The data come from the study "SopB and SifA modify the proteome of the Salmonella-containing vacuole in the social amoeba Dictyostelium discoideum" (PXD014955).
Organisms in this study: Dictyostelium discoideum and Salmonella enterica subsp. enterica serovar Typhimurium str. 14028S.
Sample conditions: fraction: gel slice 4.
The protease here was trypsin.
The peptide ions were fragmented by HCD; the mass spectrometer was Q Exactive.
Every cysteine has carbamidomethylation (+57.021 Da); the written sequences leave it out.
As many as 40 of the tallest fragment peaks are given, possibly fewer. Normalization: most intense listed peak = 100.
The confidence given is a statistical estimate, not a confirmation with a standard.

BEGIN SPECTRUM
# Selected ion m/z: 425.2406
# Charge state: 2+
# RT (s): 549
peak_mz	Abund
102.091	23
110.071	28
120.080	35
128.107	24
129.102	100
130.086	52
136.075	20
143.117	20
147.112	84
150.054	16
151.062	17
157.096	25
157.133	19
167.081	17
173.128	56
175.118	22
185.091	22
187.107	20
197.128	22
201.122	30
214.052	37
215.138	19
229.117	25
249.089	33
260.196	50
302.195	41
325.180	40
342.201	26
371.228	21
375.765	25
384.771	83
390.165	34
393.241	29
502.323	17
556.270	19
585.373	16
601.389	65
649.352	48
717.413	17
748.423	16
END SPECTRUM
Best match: TM(ox)VEILK, probability 0.99
Modified residues: oxidation on M2; Chemical formula: C37H68N8O12S; Theoretical neutral mass: 848.4677 Da; Error: -1.3 ppm; Share of listed intensity explained: 38%; Backbone bonds with an ion: 5 of 6; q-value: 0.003; Protein match: RNA polymerase II degradation factor 1 (DDB_G0270388, Q55BS4); Residues: 237-243; Taxon: Dictyostelium discoideum; Measured neutral mass: 848.467 Da; Stretches of unproven order: E4-I5
Ion assignments: y1-H2O 129.102; y1-NH3 130.086; y1 147.112; b2-CH4SO 185.091; b2 249.089; y2 260.196; int(VEI) 342.201; precursor-CH4SO++ 393.241; y4 502.323; y5 601.389; y6 748.423